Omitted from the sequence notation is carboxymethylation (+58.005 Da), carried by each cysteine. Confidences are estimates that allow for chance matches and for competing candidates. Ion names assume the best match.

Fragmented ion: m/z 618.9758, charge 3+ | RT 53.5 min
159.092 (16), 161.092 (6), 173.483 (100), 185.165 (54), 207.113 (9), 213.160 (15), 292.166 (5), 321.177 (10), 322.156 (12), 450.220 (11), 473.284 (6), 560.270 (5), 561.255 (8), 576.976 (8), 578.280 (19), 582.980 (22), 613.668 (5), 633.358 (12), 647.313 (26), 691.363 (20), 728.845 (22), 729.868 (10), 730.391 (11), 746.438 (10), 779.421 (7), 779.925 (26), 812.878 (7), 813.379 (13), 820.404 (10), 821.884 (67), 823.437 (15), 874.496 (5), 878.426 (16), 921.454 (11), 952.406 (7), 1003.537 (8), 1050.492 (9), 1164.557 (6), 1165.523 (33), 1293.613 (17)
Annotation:
321.18	y3 +SSK
161.09	y3++
450.22	y4 +E
578.28	y5 +Q
691.36	y6 +I
820.40	y7 +E
921.45	y8 +T
1050.49	y9 +E
1165.52	y10 +D
1293.61	y11 +K
647.31	y11++
728.85	y12++ +Y
821.88	y13++ +W
878.43	y14++ +L
213.16	b2 +VL
1164.56	b9
560.27	y5-H2O
561.26	y5-NH3
812.88	y13-H2O++
813.38	y13-NH3++
185.17	a2
292.17	YK internal
159.09	imm(W)
First choice: VLWYKDETEIQESSK, high
Error: +0.5 ppm | Intensity explained: 60% | Bonds covered: 12 of 14 | Observed mass: 1853.906 Da

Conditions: Organism: Sus scrofa. Cleavage enzyme: trypsin. The mass spectrometer used for acquisition was Orbitrap Fusion.